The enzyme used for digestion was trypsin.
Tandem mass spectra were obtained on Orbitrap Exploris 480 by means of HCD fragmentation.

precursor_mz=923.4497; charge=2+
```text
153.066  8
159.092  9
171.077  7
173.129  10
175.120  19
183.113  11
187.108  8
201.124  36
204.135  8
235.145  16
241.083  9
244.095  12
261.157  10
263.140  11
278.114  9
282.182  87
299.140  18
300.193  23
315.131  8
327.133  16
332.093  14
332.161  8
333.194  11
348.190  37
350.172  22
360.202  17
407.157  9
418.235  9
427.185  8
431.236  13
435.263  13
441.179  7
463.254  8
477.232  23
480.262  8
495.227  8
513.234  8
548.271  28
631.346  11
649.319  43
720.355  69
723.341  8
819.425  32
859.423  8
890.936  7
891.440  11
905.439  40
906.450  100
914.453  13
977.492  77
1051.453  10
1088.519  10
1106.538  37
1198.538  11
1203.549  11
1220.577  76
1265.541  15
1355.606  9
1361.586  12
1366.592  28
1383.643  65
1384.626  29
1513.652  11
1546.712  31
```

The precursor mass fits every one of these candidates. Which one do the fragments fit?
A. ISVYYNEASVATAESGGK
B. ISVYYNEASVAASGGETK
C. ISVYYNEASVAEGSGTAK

A - ISVYYNEASVATAESGGK.

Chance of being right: 99%
Labelled peaks:
y2+: 204.135
y3+: 261.157
y4+: 348.190
y5+: 477.232
y6+: 548.271
y7+: 649.319
y8+: 720.355
y9+: 819.425
y10+: 906.450
y11+: 977.492
y12+: 1106.538
y13+: 1220.577
y14+: 1383.643
y15+: 1546.712
b2+: 201.124
b3+: 300.193
b4+: 463.254
y2-NH3+: 187.108
y12-H2O+: 1088.519
y13-NH3+: 1203.549
b2-H2O+: 183.113
b3-H2O+: 282.182
b6-NH3+: 723.341
a2+: 173.129
a4+: 435.263
prec-H2O++: 914.453
internal VY-CO: 235.145
internal NE: 244.095
internal VY: 263.140
internal YN: 278.114
internal YY-CO: 299.140
internal NEA: 315.131
internal YY: 327.133
internal SVY-H2O: 332.161
internal SVY: 350.172
internal YNE: 407.157
internal YYN: 441.179
internal SVYY: 513.234